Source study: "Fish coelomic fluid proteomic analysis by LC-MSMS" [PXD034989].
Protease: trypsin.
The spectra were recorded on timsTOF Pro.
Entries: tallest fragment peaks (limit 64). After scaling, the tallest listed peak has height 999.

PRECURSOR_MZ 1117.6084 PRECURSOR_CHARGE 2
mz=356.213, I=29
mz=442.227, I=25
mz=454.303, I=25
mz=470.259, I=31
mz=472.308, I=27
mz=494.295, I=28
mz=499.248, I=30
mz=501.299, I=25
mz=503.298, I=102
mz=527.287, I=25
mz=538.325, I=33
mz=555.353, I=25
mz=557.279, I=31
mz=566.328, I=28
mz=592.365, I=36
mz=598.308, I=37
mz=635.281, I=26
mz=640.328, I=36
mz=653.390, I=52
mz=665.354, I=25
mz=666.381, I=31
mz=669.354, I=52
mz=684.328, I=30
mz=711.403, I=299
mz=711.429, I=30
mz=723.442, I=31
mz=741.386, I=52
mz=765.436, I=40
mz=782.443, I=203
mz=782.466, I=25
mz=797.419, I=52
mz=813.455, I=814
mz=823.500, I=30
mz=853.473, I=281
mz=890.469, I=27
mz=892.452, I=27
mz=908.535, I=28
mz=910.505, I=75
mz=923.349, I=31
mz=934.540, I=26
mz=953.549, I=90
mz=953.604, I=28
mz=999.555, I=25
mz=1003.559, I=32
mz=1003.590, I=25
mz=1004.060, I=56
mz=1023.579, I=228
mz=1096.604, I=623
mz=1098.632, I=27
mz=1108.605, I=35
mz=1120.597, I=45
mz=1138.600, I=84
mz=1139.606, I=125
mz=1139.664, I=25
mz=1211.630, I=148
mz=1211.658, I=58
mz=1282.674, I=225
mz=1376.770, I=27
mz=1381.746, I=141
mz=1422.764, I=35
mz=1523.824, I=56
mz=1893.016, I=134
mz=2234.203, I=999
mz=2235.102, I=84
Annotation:
mz,ion
503.298,y(4)
813.455,y(7)
999.555,y(9)
1096.604,y(10)
1211.630,y(11)
1282.674,y(12)
1381.746,y(13)
1523.824,y(15)
890.469,y(19)^2
1893.016,y(20)
1003.559,y(21)^2
711.403,b(8)
782.443,b(9)
853.473,b(10)
1023.579,b(12)
1138.600,b(13)
494.295,b(5)-H2O
934.540,b(11)-H2O
1120.597,b(13)-H2O
1108.605,parent-H2O^2
2234.203,parent
1004.060,y(21)^2+i
Candidates: {"EVLLGAGAAAVADPSVPNVQVTR": "almost certain"}
Modified residues: none; Elemental formula: C97H164N28O32; Theoretical neutral mass: 2233.2066 Da; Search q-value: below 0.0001; Neutral mass: 2233.202 Da